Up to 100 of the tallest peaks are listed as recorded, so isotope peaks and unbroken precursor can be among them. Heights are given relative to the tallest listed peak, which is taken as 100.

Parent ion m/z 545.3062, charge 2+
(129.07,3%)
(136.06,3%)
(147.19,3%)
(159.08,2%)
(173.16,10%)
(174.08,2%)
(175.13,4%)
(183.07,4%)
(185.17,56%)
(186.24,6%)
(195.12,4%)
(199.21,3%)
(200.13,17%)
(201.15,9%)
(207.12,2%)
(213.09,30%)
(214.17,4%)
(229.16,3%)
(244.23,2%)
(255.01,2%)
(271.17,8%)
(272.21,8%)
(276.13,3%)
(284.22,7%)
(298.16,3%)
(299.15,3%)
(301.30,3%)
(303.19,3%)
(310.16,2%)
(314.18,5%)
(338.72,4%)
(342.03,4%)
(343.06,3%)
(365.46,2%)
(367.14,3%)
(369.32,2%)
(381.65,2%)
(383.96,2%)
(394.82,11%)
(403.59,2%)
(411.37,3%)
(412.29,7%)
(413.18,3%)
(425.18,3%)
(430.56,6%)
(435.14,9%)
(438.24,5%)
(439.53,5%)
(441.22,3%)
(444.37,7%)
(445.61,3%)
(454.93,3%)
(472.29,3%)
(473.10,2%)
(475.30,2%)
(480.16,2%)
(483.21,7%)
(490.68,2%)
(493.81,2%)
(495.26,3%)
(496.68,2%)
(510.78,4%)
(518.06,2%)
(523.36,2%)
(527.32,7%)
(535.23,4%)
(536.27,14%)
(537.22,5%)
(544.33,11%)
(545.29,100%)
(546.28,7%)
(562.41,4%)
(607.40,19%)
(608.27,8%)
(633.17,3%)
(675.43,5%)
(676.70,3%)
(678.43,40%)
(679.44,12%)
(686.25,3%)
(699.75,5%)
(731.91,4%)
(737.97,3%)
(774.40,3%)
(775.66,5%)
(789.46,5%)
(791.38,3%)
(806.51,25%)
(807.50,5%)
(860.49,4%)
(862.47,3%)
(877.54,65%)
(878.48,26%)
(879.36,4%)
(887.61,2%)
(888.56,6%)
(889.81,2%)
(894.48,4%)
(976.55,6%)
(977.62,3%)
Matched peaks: {"136.06": "Y immonium", "175.13": "y1", "185.17": "a2", "195.12": "b2-H2O", "213.09": "b2", "272.21": "y2", "284.22": "b3", "394.82": "y7-H2O++", "412.29": "b4", "413.18": "b4 M+1", "435.14": "y3", "439.53": "y8++", "483.21": "b5", "536.27": "y4", "537.22": "y4 M+1", "607.40": "y5", "608.27": "y5 M+1", "678.43": "y6", "679.44": "y6 M+1", "789.46": "y7-NH3", "806.51": "y7", "807.50": "y7 M+1", "860.49": "y8-NH3", "877.54": "y8", "878.48": "y8 M+1", "976.55": "y9", "977.62": "y9 M+1"}
Hits:
1) LVAQAATYPR (0.99)
Modified residues: none
Precursor error: +0.0 ppm
Explained intensity: 51%
Bonds covered: 9 of 9
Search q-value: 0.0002
Protein match: DUF1722 domain-containing protein (DVU_2976, Q726Y0)
Protein positions: 262-271
Taxon: Nitratidesulfovibrio vulgaris
Order not fixed by the main ion series: none

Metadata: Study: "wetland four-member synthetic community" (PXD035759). Recorded for this sample: organism: Ruminiclostridium cellulolyticum + Desulfovibrio vulgaris + Methanospirillum hungatei + Methanosaeta concilii; strain: H10 + Hildenborough + JF-1 + GP6; material: cells (quad-culture cell pellet); medium: modified VM medium with 10 g/L cellulose. The digestion used trypsin. Mass spectrometer LTQ Orbitrap Elite, fragmentation HCD. The fragment scans are low resolution (about ±0.5 m/z).